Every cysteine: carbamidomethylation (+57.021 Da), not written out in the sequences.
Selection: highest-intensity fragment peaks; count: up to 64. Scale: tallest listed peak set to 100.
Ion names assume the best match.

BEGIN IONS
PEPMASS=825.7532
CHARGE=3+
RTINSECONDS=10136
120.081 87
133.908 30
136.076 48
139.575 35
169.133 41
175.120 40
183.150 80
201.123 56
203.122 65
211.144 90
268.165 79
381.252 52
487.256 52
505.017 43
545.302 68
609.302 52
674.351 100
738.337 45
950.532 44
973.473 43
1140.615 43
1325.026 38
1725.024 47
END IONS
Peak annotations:
mz,ion
674.351,y6-64
211.144,b2
120.081,imm F
183.150,a2
268.165,internal-PVA
545.302,y5-64
487.256,internal-PLFE
381.252,b4
609.302,y5
738.337,y6
950.532,b9-18
973.473,y9-64
175.120,y1
Proposed peptide: LPVAPLFETLEDLNNAESVM[Oxidation]TR (60%)
Observed mass: 2474.238 Da

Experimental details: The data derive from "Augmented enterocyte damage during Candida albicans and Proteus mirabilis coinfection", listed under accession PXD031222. Organisms in this study: Candida albicans and Proteus mirabilis HI4320. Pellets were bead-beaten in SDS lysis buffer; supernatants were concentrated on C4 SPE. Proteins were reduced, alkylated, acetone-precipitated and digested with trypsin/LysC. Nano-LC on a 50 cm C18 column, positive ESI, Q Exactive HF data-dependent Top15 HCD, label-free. Protease used: trypsin. The mass spectrometer used for acquisition was Q Exactive HF.